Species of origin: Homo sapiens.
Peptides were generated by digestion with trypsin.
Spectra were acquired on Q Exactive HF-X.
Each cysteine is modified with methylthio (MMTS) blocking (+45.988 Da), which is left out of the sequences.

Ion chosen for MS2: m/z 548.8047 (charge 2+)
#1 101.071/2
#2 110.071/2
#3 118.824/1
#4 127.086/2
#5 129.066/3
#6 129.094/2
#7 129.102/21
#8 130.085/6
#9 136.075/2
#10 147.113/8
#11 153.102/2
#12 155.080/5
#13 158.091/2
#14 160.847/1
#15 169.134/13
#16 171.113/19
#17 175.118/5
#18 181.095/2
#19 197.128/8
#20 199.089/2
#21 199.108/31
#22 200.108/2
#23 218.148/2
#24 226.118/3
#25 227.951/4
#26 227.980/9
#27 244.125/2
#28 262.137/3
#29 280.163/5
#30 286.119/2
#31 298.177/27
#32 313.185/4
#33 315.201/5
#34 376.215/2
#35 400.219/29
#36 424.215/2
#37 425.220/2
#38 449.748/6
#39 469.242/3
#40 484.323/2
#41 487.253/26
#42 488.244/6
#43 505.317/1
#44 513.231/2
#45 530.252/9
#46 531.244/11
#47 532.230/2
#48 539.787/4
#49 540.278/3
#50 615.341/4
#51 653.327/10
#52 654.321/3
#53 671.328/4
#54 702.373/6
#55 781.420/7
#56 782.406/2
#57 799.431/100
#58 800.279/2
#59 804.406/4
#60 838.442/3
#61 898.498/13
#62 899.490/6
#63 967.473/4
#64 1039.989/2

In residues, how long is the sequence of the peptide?
The peptide has 10 residues.

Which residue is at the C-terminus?
Lysine (K).

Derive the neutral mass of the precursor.
Subtract 1.00728 from the m/z and multiply the result by 2: 1095.595 Da.

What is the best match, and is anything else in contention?
TPVPSKPQDK (near certain, 99%)

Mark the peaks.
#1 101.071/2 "imm Q"
#2 110.071/2 "unknown"
#3 118.824/1 "unknown"
#4 127.086/2 "unknown"
#5 129.066/3 "unknown"
#6 129.094/2 "unknown"
#7 129.102/21 "y1-H2O"
#8 130.085/6 "y1-NH3"
#9 136.075/2 "unknown"
#10 147.113/8 "y1"
#11 153.102/2 "unknown"
#12 155.080/5 "unknown"
#13 158.091/2 "unknown"
#14 160.847/1 "unknown"
#15 169.134/13 "internal PV-CO"
#16 171.113/19 "a2"
#17 175.118/5 "unknown"
#18 181.095/2 "b2-H2O"
#19 197.128/8 "internal PV"
#20 199.089/2 "unknown"
#21 199.108/31 "b2"
#22 200.108/2 "unknown"
#23 218.148/2 "unknown"
#24 226.118/3 "internal PQ"
#25 227.951/4 "unknown"
#26 227.980/9 "unknown"
#27 244.125/2 "y2-H2O"
#28 262.137/3 "y2"
#29 280.163/5 "b3-H2O"
#30 286.119/2 "unknown"
#31 298.177/27 "b3"
#32 313.185/4 "internal PSK"
#33 315.201/5 "unknown"
#34 376.215/2 "unknown"
#35 400.219/29 "y7++"
#36 424.215/2 "unknown"
#37 425.220/2 "unknown"
#38 449.748/6 "y8++"
#39 469.242/3 "y4-H2O"
#40 484.323/2 "unknown"
#41 487.253/26 "y4"
#42 488.244/6 "unknown"
#43 505.317/1 "unknown"
#44 513.231/2 "unknown"
#45 530.252/9 "unknown"
#46 531.244/11 "unknown"
#47 532.230/2 "unknown"
#48 539.787/4 "unknown"
#49 540.278/3 "unknown"
#50 615.341/4 "y5"
#51 653.327/10 "internal PSKPQD"
#52 654.321/3 "unknown"
#53 671.328/4 "unknown"
#54 702.373/6 "y6"
#55 781.420/7 "y7-H2O"
#56 782.406/2 "y7-NH3"
#57 799.431/100 "y7"
#58 800.279/2 "unknown"
#59 804.406/4 "unknown"
#60 838.442/3 "unknown"
#61 898.498/13 "y8"
#62 899.490/6 "unknown"
#63 967.473/4 "unknown"
#64 1039.989/2 "unknown"

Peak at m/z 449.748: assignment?
The ion y8++ gives the peak at m/z 449.748; it corresponds to the last 8 residues (VPSKPQDK), charge 2+.